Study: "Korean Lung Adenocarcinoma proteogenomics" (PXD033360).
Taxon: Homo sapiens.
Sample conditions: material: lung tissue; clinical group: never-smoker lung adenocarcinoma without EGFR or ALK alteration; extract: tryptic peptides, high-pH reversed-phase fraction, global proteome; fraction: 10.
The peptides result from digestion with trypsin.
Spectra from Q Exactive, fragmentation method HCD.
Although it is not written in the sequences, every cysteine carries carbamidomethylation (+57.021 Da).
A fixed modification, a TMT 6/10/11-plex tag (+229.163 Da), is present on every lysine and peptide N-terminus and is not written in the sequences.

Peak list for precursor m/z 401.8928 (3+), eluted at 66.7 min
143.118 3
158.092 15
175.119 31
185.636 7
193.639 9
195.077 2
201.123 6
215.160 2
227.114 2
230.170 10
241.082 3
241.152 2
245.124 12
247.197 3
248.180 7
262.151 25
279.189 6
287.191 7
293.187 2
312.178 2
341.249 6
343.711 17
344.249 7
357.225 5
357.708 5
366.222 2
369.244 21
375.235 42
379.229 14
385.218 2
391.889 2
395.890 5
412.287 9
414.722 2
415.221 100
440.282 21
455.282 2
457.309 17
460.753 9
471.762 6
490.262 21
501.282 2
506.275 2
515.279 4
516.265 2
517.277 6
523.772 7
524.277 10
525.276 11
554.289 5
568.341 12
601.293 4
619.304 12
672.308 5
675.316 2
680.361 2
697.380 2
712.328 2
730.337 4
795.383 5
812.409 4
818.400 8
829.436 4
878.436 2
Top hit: RAQEDISR
Assignment confidence: high, 99%
PTMs: only the fixed ones
Matched intensity: 67%
Cleavages seen: 7 of 7
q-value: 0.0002
Neutral mass: 1202.657 Da
Residues whose order the peaks leave open: none
Peaks accounted for: {"175.119": "y1", "262.151": "y2", "375.235": "y3", "490.262": "y4", "619.304": "y5", "818.400": "y7", "193.639": "b1 2+", "457.309": "b2", "293.187": "b3 2+", "357.708": "b4 2+", "829.436": "b5", "415.221": "b5 2+", "471.762": "b6 2+", "515.279": "b7 2+", "158.092": "y1-NH3", "245.124": "y2-NH3", "357.225": "y3-H2O", "601.293": "y5-H2O", "730.337": "y6-NH3", "440.282": "b2-NH3", "568.341": "b3-NH3", "697.380": "b4-NH3", "812.409": "b5-NH3", "506.275": "b7-H2O 2+", "395.890": "parent-H2O 3+", "201.123": "internal IS", "230.170": "tag ion"}